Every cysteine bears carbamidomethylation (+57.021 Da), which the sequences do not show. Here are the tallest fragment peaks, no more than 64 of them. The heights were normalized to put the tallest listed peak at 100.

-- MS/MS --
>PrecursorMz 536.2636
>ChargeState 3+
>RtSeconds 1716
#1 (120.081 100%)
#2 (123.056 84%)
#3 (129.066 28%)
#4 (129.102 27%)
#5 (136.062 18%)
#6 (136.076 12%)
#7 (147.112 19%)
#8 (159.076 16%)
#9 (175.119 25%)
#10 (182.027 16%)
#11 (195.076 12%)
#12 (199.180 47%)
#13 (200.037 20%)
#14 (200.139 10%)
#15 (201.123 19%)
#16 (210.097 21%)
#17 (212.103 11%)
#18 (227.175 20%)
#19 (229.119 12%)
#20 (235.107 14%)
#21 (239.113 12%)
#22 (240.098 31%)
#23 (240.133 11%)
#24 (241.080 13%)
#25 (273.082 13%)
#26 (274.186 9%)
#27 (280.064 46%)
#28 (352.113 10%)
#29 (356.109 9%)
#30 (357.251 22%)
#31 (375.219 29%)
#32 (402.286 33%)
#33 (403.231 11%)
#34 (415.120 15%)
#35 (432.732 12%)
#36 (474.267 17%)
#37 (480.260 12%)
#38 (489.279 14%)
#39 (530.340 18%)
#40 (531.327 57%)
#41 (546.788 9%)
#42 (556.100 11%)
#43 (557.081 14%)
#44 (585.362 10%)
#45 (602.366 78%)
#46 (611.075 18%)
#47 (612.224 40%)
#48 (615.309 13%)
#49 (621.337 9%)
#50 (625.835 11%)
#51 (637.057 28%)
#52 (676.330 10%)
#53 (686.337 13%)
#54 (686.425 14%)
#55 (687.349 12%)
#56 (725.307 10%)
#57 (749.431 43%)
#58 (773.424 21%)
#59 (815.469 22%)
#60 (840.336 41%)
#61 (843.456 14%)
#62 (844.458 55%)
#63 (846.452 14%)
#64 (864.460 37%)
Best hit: QQEEDLDFAEVRK (almost certain, 99%)
Calculated monoisotopic mass: 1605.7635 Da; Intensity explained: 43%; Bond coverage: 8 of 12; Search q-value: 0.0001; Source protein: Uncharacterized protein (TGGT1_315270, A0A125YNA2); Residues: 172-184
Labelled peaks:
mz,ion
120.081,immonium F
129.102,y1-H2O
147.112,y1
201.123,int. DL-CO
229.119,int. DL
239.113,b2-H2O
240.098,b2-NH3
375.219,y6^2
402.286,y3
432.732,y7^2
489.279,y8^2
531.327,y4
546.788,y9^2
602.366,y5
612.224,b5-H2O
725.307,b6-H2O
749.431,y6
840.336,b7-H2O
846.452,y7-H2O
864.460,y7

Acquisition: Derived from Toxoplasma gondii GT1. The study characterises Daughter Cell Scaffold proteins (DCS1, DCS2, PP2A-B2/DCS3) needed for cytokinetic abscission in Toxoplasma gondii tachyzoites. HA-tagged auxin-degradable strains and the parental Tir1 strain were used in anti-HA co-immunoprecipitations, with input and bound fractions analysed by mass spectrometry to find interacting partners. Tachyzoite lysates immunoprecipitated with anti-HA (Protein A beads); inputs urea/trypsin digested, IPs digested with iST kit (Trypsin/LysC); nanoLC C18 90 min gradient on Q Exactive HF, DDA top20 HCD. Experimental condition: material: tachyzoites. The protease used was trypsin.